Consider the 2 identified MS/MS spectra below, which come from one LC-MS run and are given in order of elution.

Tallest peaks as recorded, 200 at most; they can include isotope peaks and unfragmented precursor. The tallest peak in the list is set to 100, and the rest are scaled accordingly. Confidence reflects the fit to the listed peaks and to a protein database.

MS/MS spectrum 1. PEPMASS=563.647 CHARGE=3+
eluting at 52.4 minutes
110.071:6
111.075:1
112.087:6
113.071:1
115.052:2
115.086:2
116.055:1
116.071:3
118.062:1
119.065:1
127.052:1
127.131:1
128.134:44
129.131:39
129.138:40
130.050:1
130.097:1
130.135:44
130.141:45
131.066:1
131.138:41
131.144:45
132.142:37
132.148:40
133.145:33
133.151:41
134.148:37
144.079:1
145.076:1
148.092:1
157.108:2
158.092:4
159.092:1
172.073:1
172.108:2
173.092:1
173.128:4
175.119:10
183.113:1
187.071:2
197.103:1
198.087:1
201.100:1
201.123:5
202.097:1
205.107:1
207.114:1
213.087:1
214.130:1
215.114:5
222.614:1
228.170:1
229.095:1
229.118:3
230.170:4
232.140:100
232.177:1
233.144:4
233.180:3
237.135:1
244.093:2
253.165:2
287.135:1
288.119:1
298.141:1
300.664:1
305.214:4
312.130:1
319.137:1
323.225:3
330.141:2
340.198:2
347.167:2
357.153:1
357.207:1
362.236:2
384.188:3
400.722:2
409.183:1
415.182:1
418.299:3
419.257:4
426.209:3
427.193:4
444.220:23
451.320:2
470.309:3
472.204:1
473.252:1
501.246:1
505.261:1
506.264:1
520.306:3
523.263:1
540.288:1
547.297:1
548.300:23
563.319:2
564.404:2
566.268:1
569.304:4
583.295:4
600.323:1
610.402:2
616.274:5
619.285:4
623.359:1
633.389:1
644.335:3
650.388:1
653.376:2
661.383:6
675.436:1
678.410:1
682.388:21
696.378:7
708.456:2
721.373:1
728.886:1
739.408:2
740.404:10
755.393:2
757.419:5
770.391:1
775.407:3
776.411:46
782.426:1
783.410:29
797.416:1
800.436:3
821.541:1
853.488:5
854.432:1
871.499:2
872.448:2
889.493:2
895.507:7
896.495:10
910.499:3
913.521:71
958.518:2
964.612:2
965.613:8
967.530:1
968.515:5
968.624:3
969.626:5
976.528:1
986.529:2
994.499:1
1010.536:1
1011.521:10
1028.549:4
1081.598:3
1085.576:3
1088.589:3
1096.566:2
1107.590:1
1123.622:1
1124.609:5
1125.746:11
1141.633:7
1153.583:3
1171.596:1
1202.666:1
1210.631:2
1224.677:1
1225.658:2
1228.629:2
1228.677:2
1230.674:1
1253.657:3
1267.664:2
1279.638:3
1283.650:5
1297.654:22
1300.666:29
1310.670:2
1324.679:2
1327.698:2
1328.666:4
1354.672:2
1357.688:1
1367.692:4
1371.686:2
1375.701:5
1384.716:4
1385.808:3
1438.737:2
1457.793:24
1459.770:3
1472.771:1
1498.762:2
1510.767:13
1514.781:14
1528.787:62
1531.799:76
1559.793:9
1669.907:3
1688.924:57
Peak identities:
* 175.119 = y1
* 232.140 = y2
* 347.167 = y3
* 444.220 = y4
* 222.614 = y4^2
* 600.323 = y5
* 300.664 = y5^2
* 357.207 = y6^2
* 800.436 = y7
* 400.722 = y7^2
* 913.521 = y8
* 1028.549 = y9
* 1141.633 = y10
* 1327.698 = y12
* 362.236 = b1
* 419.257 = b2
* 548.300 = b3
* 661.383 = b4
* 776.411 = b5
* 889.493 = b6
* 976.528 = b7
* 623.359 = b9^2
* 1457.793 = b11
* 157.108 = y1-H2O
* 158.092 = y1-NH3
* 214.130 = y2-H2O
* 215.114 = y2-NH3
* 330.141 = y3-NH3
* 426.209 = y4-H2O
* 427.193 = y4-NH3
* 583.295 = y5-NH3
* 696.378 = y6-NH3
* 782.426 = y7-H2O
* 783.410 = y7-NH3
* 895.507 = y8-H2O
* 896.495 = y8-NH3
* 1010.536 = y9-H2O
* 1011.521 = y9-NH3
* 506.264 = y9-NH3^2
* 1123.622 = y10-H2O
* 1124.609 = y10-NH3
* 1253.657 = y11-NH3
* 1310.670 = y12-NH3
* 958.518 = b7-H2O
* 1228.677 = b9-NH3
* 520.306 = a3
* 633.389 = a4
* 1688.924 = precursor
* 173.128 = int IS-CO
* 183.113 = int IS-H2O
* 187.071 = int GE
* 201.123 = int IS
* 213.087 = int PD
* 229.118 = int LD
* 415.182 = int GELD
* 470.309 = int ISLR
* 112.087 = imm R-NH3
* 305.214 = tag ion
* 127.131 = tag reporter
* 128.134 = tag reporter
* 129.131 = tag reporter
* 129.138 = tag reporter
* 130.135 = tag reporter
* 130.141 = tag reporter
* 131.138 = tag reporter
* 131.144 = tag reporter
* 132.142 = tag reporter
* 132.148 = tag reporter
* 133.145 = tag reporter
* 133.151 = tag reporter
* 134.148 = tag reporter
* 233.144 = y2+i
Best candidate: (+304.21)-GGELDISLRPDGR (almost certain, 99%)
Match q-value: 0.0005 | Order not fixed by the main ion series: none

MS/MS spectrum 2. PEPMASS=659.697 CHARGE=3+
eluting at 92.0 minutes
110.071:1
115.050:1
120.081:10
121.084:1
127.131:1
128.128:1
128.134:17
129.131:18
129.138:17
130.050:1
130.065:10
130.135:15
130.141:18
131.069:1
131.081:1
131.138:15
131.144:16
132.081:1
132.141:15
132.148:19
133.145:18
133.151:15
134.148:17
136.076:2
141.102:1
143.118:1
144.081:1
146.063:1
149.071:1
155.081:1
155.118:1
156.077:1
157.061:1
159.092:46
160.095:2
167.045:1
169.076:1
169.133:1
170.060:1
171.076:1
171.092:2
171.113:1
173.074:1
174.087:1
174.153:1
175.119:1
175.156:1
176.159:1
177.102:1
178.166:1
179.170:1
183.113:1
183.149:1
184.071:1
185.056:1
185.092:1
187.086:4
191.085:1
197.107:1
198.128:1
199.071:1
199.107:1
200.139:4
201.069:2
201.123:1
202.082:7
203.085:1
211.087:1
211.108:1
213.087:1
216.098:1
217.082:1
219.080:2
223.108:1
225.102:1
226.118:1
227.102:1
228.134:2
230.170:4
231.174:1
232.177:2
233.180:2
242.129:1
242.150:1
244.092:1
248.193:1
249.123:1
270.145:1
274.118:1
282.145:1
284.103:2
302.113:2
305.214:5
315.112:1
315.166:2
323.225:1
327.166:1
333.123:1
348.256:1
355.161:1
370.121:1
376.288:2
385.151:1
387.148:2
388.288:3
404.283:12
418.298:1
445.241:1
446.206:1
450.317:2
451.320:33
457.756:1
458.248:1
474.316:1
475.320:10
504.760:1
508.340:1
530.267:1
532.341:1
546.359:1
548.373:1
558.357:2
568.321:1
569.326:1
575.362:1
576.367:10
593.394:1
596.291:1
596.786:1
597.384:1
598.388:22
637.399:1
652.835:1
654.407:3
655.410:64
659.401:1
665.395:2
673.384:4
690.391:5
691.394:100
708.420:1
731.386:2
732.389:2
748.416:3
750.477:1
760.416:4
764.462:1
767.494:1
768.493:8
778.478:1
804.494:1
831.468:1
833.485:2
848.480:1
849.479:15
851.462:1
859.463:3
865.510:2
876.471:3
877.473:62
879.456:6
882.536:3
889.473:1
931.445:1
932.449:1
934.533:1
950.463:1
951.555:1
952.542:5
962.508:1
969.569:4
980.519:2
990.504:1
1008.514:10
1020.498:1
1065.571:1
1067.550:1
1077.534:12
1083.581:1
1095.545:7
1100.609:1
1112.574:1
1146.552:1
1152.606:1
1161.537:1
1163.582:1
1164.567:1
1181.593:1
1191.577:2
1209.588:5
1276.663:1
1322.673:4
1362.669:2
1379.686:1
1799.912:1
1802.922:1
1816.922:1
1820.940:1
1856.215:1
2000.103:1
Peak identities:
* 451.320 = y1
* 598.388 = y2
* 655.410 = y3
* 768.493 = y4
* 882.536 = y5
* 969.569 = y6
* 1100.609 = y7
* 404.283 = b1
* 475.320 = b2
* 576.367 = b3
* 691.394 = b4
* 877.473 = b5
* 1008.514 = b6
* 1095.545 = b7
* 1209.588 = b8
* 1322.673 = b9
* 1379.686 = b10
* 637.399 = y3-H2O
* 865.510 = y5-NH3
* 951.555 = y6-H2O
* 952.542 = y6-NH3
* 1083.581 = y7-NH3
* 558.357 = b3-H2O
* 673.384 = b4-H2O
* 859.463 = b5-H2O
* 990.504 = b6-H2O
* 1077.534 = b7-H2O
* 1191.577 = b8-H2O
* 1362.669 = b10-NH3
* 376.288 = a1
* 548.373 = a3
* 849.479 = a5
* 980.519 = a6
* 1067.550 = a7
* 1181.593 = a8
* 143.118 = int LG-CO
* 171.113 = int LG
* 174.087 = int SN-CO
* 184.071 = int SN-H2O
* 191.085 = int MS-CO
* 199.071 = int TD-H2O
* 200.139 = int NL-CO
* 201.069 = int MS-H2O
* 202.082 = int SN
* 217.082 = int TD
* 219.080 = int MS
* 228.134 = int NL
* 274.118 = int DW-CO
* 302.113 = int DW
* 315.112 = int MSN-H2O
* 315.166 = int SNL
* 333.123 = int MSN
* 446.206 = int MSNL
* 120.081 = imm F
* 159.092 = imm W
* 305.214 = tag ion
* 127.131 = tag reporter
* 128.128 = tag reporter
* 128.134 = tag reporter
* 129.131 = tag reporter
* 129.138 = tag reporter
* 130.135 = tag reporter
* 130.141 = tag reporter
* 131.138 = tag reporter
* 131.144 = tag reporter
* 132.141 = tag reporter
* 132.148 = tag reporter
* 133.145 = tag reporter
* 133.151 = tag reporter
* 134.148 = tag reporter
* 121.084 = imm F+i
* 160.095 = imm W+i
* 203.085 = int SN+i
Best candidate: (+304.21)-VATDWMSNLGFK(+304.21) (almost certain, 99%)
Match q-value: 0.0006 | Order not fixed by the main ion series: none

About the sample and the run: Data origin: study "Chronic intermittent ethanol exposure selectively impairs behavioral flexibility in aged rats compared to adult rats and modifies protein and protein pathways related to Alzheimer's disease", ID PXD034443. Species: Rattus norvegicus. Experimental condition: material: hippocampus; time: aged (70 weeks old at start); tmt mix: ethanol gavage and water gavage rats; fraction: 19. The peptides result from digestion with trypsin. The mass spectrometer was Q Exactive HF.